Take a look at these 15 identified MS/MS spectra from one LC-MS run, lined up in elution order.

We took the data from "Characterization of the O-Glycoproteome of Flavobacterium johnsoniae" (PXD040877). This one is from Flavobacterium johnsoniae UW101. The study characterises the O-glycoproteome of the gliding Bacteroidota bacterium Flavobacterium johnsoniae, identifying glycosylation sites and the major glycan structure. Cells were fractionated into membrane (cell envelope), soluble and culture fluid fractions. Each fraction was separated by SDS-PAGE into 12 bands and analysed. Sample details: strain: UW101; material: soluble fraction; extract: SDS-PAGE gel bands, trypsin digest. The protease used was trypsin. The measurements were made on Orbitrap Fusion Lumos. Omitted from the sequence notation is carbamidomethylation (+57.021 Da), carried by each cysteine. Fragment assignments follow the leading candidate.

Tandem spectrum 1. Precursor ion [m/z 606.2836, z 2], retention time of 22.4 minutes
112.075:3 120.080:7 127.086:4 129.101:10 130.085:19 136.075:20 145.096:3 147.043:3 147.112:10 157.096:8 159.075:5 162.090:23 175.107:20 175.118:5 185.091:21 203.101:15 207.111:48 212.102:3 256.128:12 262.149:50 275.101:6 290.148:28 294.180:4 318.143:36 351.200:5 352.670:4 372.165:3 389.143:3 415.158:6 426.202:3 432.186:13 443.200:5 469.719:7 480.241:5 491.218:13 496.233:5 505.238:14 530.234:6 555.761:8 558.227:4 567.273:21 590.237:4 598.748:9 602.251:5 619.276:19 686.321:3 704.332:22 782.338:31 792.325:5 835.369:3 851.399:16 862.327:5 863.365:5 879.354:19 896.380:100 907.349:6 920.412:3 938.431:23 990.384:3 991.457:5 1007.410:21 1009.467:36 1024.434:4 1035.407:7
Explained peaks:
mz,ion
147.112,y_1 +K
294.180,y_2 +F
351.200,y_3 +G
480.241,y_4 +E
567.273,y_5 +S
704.332,y_6 +H
352.670,y_6++
851.399,y_7 +F
426.202,y_7++
938.431,y_8 +S
469.719,y_8++
1009.467,y_9 +A
505.238,y_9++
555.761,y_10++ +T
203.101,b_2 +TT
129.101,y_1-H2O
130.085,y_1-NH3
686.321,y_6-H2O
920.412,y_8-H2O
991.457,y_9-H2O
496.233,y_9-H2O++
185.091,b_2-H2O
256.128,b_3-H2O
175.107,a_2
372.165,int(SFH)
443.200,int(ASFH)
120.080,imm F
Proposed sequence: TTASFHSEGFK (prob. 99%)
PTMs: none
Monoisotopic mass: 1210.5619 Da
Precursor mass error: -7.6 ppm
Cleavages seen: 10 of 10

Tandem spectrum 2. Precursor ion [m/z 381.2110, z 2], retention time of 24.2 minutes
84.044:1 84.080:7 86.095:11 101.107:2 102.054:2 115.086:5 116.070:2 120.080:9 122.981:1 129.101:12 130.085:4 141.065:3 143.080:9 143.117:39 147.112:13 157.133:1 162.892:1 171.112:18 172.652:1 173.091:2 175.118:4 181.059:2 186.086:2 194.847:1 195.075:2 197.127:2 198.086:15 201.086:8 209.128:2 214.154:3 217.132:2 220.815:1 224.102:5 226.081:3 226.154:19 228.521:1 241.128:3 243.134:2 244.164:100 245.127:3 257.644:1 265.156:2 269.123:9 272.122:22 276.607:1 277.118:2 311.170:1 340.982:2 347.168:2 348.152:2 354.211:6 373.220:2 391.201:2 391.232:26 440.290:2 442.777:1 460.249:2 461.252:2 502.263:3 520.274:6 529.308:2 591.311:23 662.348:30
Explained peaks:
mz,ion
147.112,y_1 +K
244.164,y_2 +P
391.232,y_3 +F
520.274,y_4 +E
591.311,y_5 +A
662.348,y_6 +A
171.112,b_2 +VA
129.101,y_1-H2O
130.085,y_1-NH3
226.154,y_2-H2O
373.220,y_3-H2O
502.263,y_4-H2O
143.117,a_2
214.154,a_3
115.086,int(AA-CO)
143.080,int(AA)
173.091,int(AE-CO)
201.086,int(AE)
217.132,int(FP-CO)
245.127,int(FP)
272.122,int(AAE)
277.118,int(EF)
348.152,int(AEF)
84.044,imm E-H2O
84.080,imm K-NH3
101.107,imm K
102.054,imm E
120.080,imm F
Proposed sequence: VAAEFPK (prob. 99%)
PTMs: none
Monoisotopic mass: 760.4119 Da
Precursor mass error: -5.9 ppm
Cleavages seen: 6 of 6

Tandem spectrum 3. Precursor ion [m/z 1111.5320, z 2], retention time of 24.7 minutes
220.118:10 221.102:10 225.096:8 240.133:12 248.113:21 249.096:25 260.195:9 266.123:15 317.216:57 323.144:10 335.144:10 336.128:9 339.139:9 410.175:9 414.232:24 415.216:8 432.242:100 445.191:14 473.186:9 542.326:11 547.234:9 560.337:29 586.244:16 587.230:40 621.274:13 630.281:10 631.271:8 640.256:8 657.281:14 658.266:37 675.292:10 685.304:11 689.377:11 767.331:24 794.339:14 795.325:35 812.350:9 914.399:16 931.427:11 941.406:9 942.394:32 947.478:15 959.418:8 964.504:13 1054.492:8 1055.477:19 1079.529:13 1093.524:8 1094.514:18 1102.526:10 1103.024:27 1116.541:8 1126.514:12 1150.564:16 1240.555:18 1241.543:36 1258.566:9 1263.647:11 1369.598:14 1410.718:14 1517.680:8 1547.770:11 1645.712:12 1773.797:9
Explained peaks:
mz,ion
260.195,y_2 +LK
317.216,y_3 +G
432.242,y_4 +D
560.337,y_5 +K
689.377,y_6 +E
964.504,y_8 +QF
1079.529,y_9 +D
1150.564,y_10 +A
1263.647,y_11 +L
1410.718,y_12 +F
1547.770,y_13 +H
266.123,b_2 +QH
675.292,b_6
812.350,b_7 +H
959.418,b_8 +F
1258.566,b_11 +LAD
414.232,y_4-H2O
415.216,y_4-NH3
542.326,y_5-H2O
947.478,y_8-NH3
248.113,b_2-H2O
249.096,b_2-NH3
335.144,b_3-H2O
336.128,b_3-NH3
473.186,b_4-NH3
586.244,b_5-H2O
587.230,b_5-NH3
657.281,b_6-H2O
658.266,b_6-NH3
794.339,b_7-H2O
795.325,b_7-NH3
941.406,b_8-H2O
942.394,b_8-NH3
1054.492,b_9-H2O
1055.477,b_9-NH3
1126.514,b_10-NH3
1240.555,b_11-H2O
1241.543,b_11-NH3
621.274,b_11-NH3++
1369.598,b_12-NH3
685.304,b_12-NH3++
1645.712,b_14-NH3
1773.797,b_15-NH3
931.427,a_8
1102.526,p-H2O++
1103.024,p-NH3++
225.096,int(HS)
323.144,int(HNA)
339.139,int(SHN)
410.175,int(SHNA)
Proposed sequence: QHSHNAHFLADQFEKDGLK (prob. 99%)
PTMs: none
Monoisotopic mass: 2221.0665 Da
Precursor mass error: -7.7 ppm
Cleavages seen: 12 of 18

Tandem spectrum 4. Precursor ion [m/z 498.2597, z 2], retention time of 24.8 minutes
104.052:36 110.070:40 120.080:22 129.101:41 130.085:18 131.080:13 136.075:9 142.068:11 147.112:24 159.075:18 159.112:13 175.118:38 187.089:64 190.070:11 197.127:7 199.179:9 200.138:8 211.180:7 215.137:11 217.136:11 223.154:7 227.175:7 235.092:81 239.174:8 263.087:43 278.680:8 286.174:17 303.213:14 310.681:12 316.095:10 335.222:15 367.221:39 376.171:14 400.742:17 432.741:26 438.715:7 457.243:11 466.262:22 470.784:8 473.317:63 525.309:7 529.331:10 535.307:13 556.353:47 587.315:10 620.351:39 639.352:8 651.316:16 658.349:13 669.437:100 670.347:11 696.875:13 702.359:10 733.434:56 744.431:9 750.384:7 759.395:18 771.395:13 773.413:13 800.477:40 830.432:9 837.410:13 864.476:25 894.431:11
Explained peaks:
mz,ion
175.118,y_1 +R
303.213,y_2 +K
473.317,y_4 +GL
620.351,y_5 +M(ox)
310.681,y_5++
733.434,y_6 +L
367.221,y_6++
864.476,y_7 +M
432.741,y_7++
263.087,b_2 +MM
376.171,b_3 +L
556.353,y_5-CH4SO
278.680,y_5-CH4SO++
669.437,y_6-CH4SO
335.222,y_6-CH4SO++
800.477,y_7-CH4SO
400.742,y_7-CH4SO++
235.092,a_2
466.262,p-CH4SO++
104.052,imm M
Proposed sequence: MMLM(ox)GLKR (prob. 99%)
PTMs: oxidation on M4
Monoisotopic mass: 994.5126 Da
Precursor mass error: -7.8 ppm
Cleavages seen: 6 of 7

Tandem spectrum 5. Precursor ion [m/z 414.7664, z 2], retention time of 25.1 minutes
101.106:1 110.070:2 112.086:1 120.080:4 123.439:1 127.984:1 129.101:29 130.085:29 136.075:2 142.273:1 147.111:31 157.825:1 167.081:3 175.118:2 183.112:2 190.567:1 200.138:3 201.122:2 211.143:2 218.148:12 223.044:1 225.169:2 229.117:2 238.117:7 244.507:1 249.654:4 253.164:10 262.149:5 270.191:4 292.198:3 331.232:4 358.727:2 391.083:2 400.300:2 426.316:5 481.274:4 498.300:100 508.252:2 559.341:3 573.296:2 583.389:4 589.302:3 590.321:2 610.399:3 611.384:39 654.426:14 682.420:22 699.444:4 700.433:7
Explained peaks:
mz,ion
147.111,y_1 +K
218.148,y_2 +A
331.232,y_3 +I
559.341,y_5 +LD
270.191,b_2 +IR
498.300,b_4 +LD
249.654,b_4++
611.384,b_5 +I
682.420,b_6 +A
129.101,y_1-H2O
130.085,y_1-NH3
200.138,y_2-H2O
201.122,y_2-NH3
253.164,b_2-NH3
481.274,b_4-NH3
583.389,a_5
654.426,a_6
229.117,int(LD)
101.106,imm K
112.086,imm R-NH3
Proposed sequence: IRLDIAK (prob. 95%)
PTMs: none
Monoisotopic mass: 827.5229 Da
Precursor mass error: -5.6 ppm
Cleavages seen: 4 of 6

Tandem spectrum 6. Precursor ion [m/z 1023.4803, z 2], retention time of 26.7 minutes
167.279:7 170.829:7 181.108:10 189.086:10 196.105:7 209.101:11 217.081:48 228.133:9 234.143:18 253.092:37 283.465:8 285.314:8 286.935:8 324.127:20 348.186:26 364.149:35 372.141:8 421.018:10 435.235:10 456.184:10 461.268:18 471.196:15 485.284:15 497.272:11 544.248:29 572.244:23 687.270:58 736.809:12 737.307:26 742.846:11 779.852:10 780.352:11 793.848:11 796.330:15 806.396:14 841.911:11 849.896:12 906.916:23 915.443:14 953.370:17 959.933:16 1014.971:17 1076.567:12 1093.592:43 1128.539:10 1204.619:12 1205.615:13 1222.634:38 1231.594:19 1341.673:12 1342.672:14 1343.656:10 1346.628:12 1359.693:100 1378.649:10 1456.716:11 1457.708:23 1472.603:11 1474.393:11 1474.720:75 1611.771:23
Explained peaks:
mz,ion
234.143,y_2 +SK
348.186,y_3 +N
461.268,y_4 +L
1093.592,y_9
1222.634,y_10 +E
1359.693,y_11 +H
1474.720,y_12 +D
1611.771,y_13 +H
806.396,y_13++
841.911,y_14++ +A
915.443,y_15++ +F
217.081,b_2 +SE
364.149,b_3 +F
572.244,b_5 +AH
687.270,b_6 +D
953.370,b_8 +HE
1472.603,b_12
736.809,b_12++
849.896,b_14++ +IL
906.916,b_15++ +N
1076.567,y_9-NH3
1204.619,y_10-H2O
1205.615,y_10-NH3
1341.673,y_11-H2O
1342.672,y_11-NH3
1456.716,y_12-H2O
1457.708,y_12-NH3
189.086,a_2
544.248,a_5
1014.971,p-NH3++
181.108,int(AH-CO)
209.101,int(AH)
228.133,int(LN)
253.092,int(HD)
324.127,int(AHD)
471.196,int(FAHD)
Proposed sequence: SEFAHDHESFREILNSK (prob. 99%)
PTMs: none
Monoisotopic mass: 2044.9603 Da
Precursor mass error: -6.9 ppm
Cleavages seen: 11 of 16

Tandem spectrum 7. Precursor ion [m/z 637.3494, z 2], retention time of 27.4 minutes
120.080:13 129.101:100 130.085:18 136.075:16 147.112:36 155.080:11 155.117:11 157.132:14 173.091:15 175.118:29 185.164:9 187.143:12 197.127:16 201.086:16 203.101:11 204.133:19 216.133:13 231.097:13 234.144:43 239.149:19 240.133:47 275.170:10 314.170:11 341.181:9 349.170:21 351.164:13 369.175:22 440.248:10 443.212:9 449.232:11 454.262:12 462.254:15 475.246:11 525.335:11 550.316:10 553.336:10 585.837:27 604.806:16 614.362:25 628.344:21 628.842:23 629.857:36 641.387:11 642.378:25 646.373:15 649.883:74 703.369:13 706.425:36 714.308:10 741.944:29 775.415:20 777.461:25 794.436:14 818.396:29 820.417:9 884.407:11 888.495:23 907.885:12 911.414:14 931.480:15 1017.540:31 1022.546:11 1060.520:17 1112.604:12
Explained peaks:
mz,ion
147.112,y_1 +K
234.144,y_2 +S
349.170,y_3 +D
462.254,y_4 +I
646.373,y_6 +AL
775.415,y_7 +E
888.495,y_8 +I
1017.540,y_9 +E
129.101,y_1-H2O
130.085,y_1-NH3
216.133,y_2-H2O
239.149,b_2-H2O
240.133,b_2-NH3
369.175,b_3-NH3
341.181,b_6-H2O++
794.436,b_7-H2O
454.262,b_8-H2O++
1022.546,b_9-H2O
628.344,p-H2O++
628.842,p-NH3++
314.170,int(IEA)
443.212,int(EIEA)
Proposed sequence: QKEIEALIDSK (prob. 99%)
PTMs: none
Monoisotopic mass: 1272.6925 Da
Precursor mass error: -6.5 ppm
Cleavages seen: 8 of 10

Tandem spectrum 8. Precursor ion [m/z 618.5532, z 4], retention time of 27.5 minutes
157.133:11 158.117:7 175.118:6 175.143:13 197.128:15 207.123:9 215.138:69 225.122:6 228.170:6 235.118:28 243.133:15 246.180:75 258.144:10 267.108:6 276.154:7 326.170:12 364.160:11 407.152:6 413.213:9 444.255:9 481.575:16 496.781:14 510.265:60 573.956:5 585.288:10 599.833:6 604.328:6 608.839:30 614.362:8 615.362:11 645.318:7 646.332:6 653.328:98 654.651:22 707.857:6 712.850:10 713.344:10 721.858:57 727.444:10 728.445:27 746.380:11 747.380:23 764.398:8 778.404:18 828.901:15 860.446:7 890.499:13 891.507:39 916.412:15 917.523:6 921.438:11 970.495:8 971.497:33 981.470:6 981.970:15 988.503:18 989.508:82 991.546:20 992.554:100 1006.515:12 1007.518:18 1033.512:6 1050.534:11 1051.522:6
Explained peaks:
mz,ion
276.154,y_2 +EK
413.213,y_3 +H
510.265,y_4 +P
916.412,y_7 +YQD
444.255,b_4
921.438,b_8
653.328,b_11++ +RID
721.858,b_12++ +H
481.575,b_12+++
778.404,b_13++ +L
981.470,b_16++ +YQD
654.651,b_16+++
258.144,y_2-H2O
712.850,b_12-H2O++
713.344,b_12-NH3++
364.160,int(PHE)
407.152,int(YQD)
Proposed sequence: RSSLFNTDRIDHLYQDPHEK (prob. 90%)
PTMs: none
Monoisotopic mass: 2470.1989 Da
Precursor mass error: -6.2 ppm
Cleavages seen: 8 of 19

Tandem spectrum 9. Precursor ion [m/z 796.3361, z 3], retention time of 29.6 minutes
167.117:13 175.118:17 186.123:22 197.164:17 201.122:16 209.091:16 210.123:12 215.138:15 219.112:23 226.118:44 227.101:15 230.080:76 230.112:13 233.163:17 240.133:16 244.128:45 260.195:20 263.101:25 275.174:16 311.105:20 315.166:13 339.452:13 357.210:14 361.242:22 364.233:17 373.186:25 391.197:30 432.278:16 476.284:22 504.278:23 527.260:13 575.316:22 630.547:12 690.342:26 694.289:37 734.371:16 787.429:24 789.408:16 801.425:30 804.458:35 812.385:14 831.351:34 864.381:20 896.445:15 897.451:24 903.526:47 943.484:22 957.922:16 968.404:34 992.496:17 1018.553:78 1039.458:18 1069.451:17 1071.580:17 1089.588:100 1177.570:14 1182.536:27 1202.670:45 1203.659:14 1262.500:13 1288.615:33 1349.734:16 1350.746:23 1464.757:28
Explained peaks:
mz,ion
175.118,y_1 +R
694.289,y_6
831.351,y_7 +H
968.404,y_8 +H
1069.451,y_9 +T
1182.536,y_10 +L
864.381,y_15++
311.105,b_2 +YM(ox)
Proposed sequence: YM(ox)YWSMAQQLTHHTSNGCR (prob. 90%)
PTMs: oxidation on M2
Monoisotopic mass: 2386.0041 Da
Precursor mass error: -7.4 ppm
Cleavages seen: 8 of 18

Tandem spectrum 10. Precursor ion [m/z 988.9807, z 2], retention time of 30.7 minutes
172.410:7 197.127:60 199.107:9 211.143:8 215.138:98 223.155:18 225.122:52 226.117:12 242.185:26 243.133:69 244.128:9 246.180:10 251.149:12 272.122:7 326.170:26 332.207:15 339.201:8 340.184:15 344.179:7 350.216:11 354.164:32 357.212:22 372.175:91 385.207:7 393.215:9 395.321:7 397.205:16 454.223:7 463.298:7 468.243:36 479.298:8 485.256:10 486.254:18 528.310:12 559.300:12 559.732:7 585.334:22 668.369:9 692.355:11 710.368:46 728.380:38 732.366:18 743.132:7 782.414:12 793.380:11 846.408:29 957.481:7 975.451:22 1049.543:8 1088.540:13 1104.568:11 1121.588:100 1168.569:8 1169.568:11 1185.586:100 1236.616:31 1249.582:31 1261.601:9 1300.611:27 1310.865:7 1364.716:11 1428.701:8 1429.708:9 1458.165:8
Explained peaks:
mz,ion
246.180,y_2 +VK
393.215,y_3 +M(ox)
1249.582,y_11
243.133,b_2 +EI
372.175,b_3 +E
485.256,b_4 +L
728.380,b_6 +KD
528.310,y_5-CH4SO
585.334,y_6-CH4SO
732.366,y_7-CH4SO
846.408,y_8-CH4SO
975.451,y_9-CH4SO
1088.540,y_10-CH4SO
1185.586,y_11-CH4SO
1300.611,y_12-CH4SO
1428.701,y_13-CH4SO
225.122,b_2-H2O
354.164,b_3-H2O
710.368,b_6-H2O
1049.543,b_9-H2O
215.138,a_2
344.179,a_3
326.170,int(DPL)
340.184,int(PLE)
357.212,int(LKD)
486.254,int(ELKD)
1429.708,y_13-CH4SO 13C
Proposed sequence: EIELKDPLENM(ox)GAQM(ox)VK (prob. 90%)
PTMs: oxidation on M11 and oxidation on M15
Monoisotopic mass: 1975.9595 Da
Precursor mass error: -6.4 ppm
Cleavages seen: 6 of 16

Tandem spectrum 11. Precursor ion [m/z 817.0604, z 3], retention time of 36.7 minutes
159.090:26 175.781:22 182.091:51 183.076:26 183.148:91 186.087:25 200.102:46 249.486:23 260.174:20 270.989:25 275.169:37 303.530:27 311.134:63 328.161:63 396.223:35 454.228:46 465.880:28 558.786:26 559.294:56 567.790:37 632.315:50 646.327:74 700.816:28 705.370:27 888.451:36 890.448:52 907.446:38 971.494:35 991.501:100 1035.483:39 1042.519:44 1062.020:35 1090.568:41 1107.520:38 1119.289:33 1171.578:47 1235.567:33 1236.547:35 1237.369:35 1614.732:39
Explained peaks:
mz,ion
275.169,y_3 +GAK
559.294,y_5 +HF
646.327,y_6 +S
888.451,y_8 +EL
1035.483,y_9 +M(ox)
1235.567,y_11 +EA
200.102,b_2 +QA
328.161,b_3 +Q
971.494,y_9-CH4SO
1042.519,y_10-CH4SO
182.091,b_2-H2O
183.076,b_2-NH3
311.134,b_3-NH3
705.370,b_7-H2O
1107.520,b_20-H2O++
396.223,int(PIAN)
Proposed sequence: QAQPIANISYQEAM(ox)ELSHFGAK (prob. 90%)
PTMs: oxidation on M14
Monoisotopic mass: 2448.1744 Da
Precursor mass error: -6.1 ppm
Cleavages seen: 8 of 21

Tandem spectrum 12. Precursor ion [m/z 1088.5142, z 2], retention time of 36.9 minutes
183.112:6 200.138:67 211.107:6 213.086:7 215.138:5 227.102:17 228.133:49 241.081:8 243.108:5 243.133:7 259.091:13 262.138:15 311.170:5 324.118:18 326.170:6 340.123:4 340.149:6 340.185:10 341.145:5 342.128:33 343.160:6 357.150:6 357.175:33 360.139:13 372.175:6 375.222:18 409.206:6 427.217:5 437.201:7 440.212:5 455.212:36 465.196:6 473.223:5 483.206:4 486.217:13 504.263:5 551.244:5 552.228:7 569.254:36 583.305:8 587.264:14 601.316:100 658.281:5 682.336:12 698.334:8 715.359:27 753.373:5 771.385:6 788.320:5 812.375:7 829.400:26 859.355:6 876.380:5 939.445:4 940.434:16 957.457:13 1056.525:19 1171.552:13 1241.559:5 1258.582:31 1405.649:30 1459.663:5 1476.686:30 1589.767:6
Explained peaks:
mz,ion
262.138,y_2 +DK
375.222,y_3 +L
504.263,y_4 +E
601.316,y_5 +P
715.359,y_6 +N
829.400,y_7 +N
957.457,y_8 +Q
1056.525,y_9 +V
1171.552,y_10 +D
1258.582,y_11 +S
1405.649,y_12 +F
1476.686,y_13 +A
1589.767,y_14 +I
228.133,b_2 +NI
357.175,b_3 +E
486.217,b_4 +E
587.264,b_5 +T
771.385,b_7 +IA
583.305,y_5-H2O
698.334,y_6-NH3
812.375,y_7-NH3
939.445,y_8-H2O
940.434,y_8-NH3
1241.559,y_11-NH3
1459.663,y_13-NH3
211.107,b_2-NH3
340.149,b_3-NH3
569.254,b_5-H2O
682.336,b_6-H2O
753.373,b_7-H2O
200.138,a_2
215.138,int(TI)
227.102,int(PE)
241.081,int(EE-H2O)
243.108,int(QN)
243.133,int(IE)
259.091,int(EE)
340.185,int(PEL)
341.145,int(NPE)
342.128,int(EET-H2O)
343.160,int(DVQ)
357.150,int(QNN)
360.139,int(EET)
372.175,int(IEE)
455.212,int(PELD)
473.223,int(IEET)
Proposed sequence: NIEETIAFSDVQNNPELDK (prob. 99%)
PTMs: none
Monoisotopic mass: 2175.0332 Da
Precursor mass error: -8.9 ppm
Cleavages seen: 16 of 18

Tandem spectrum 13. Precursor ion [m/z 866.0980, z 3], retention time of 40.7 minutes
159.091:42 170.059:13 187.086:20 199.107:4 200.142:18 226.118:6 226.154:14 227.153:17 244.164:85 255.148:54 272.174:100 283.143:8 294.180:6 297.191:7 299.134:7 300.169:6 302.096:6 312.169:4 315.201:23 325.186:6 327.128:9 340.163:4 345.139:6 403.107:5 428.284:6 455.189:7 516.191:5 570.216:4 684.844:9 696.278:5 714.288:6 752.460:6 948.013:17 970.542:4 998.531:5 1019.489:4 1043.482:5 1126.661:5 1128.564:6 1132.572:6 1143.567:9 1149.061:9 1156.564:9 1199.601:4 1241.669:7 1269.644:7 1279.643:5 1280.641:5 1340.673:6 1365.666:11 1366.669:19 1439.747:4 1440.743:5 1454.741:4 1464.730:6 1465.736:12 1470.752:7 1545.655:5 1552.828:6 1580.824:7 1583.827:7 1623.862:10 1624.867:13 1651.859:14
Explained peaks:
mz,ion
244.164,y_2 +PK
315.201,y_3 +A
428.284,y_4 +L
752.460,y_8
1126.661,y_11 +RFA
1241.669,y_12 +D
1470.752,y_14 +ND
1583.827,y_15 +I
948.013,y_18++ +PTL
1149.061,y_22++
300.169,b_2 +WI
226.154,y_2-H2O
297.191,y_3-H2O
272.174,a_2
199.107,int(PT)
226.118,int(PAG)
325.186,int(PAGV)
403.107,int(GDDD)
159.091,imm W
Proposed sequence: WIGDDDPTLINDDRFAPAGVLAPK (prob. 90%)
PTMs: none
Monoisotopic mass: 2595.2969 Da
Precursor mass error: -9.5 ppm
Cleavages seen: 10 of 23

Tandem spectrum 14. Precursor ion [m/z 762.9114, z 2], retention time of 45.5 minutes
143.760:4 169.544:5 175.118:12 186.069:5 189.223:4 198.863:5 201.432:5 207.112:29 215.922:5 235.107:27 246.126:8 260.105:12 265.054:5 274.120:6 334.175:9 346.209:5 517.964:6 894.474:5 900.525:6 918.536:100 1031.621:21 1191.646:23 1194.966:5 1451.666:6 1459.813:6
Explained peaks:
mz,ion
175.118,y_1 +R
918.536,y_8
1031.621,y_9 +L
1191.646,y_10 +C
235.107,b_2 +SF
334.175,b_3 +V
900.525,y_8-H2O
207.112,a_2
246.126,int(CL-CO)
260.105,int(VC)
274.120,int(CL)
Proposed sequence: SFVCLPYLSAVLR (prob. 90%)
PTMs: only the fixed ones
Monoisotopic mass: 1523.8170 Da
Precursor mass error: -5.8 ppm
Cleavages seen: 5 of 12

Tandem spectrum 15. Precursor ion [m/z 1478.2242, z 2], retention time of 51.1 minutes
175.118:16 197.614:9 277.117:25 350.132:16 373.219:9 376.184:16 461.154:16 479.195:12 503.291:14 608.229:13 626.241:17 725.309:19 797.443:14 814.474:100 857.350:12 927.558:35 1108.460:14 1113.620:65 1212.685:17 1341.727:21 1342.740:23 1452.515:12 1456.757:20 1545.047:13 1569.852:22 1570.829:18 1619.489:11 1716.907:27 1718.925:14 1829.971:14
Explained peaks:
mz,ion
175.118,y_1 +R
503.291,y_4 +TQV
814.474,y_7 +PLT
927.558,y_8 +L
1113.620,y_10 +GE
1212.685,y_11 +V
1341.727,y_12 +E
1456.757,y_13 +D
1569.852,y_14 +L
1716.907,y_15 +F
350.132,b_3 +EGY
626.241,b_5 +FE
725.309,b_6 +V
797.443,y_7-NH3
479.195,b_4-H2O
608.229,b_5-H2O
1108.460,b_11-H2O
277.117,int(FE)
376.184,int(FEV)
1342.740,y_12 13C
Proposed sequence: EGYFEVADGGTIFLDEVGELPLTTQVR (prob. 99%)
PTMs: none
Monoisotopic mass: 2954.4549 Da
Precursor mass error: -7.1 ppm
Cleavages seen: 13 of 26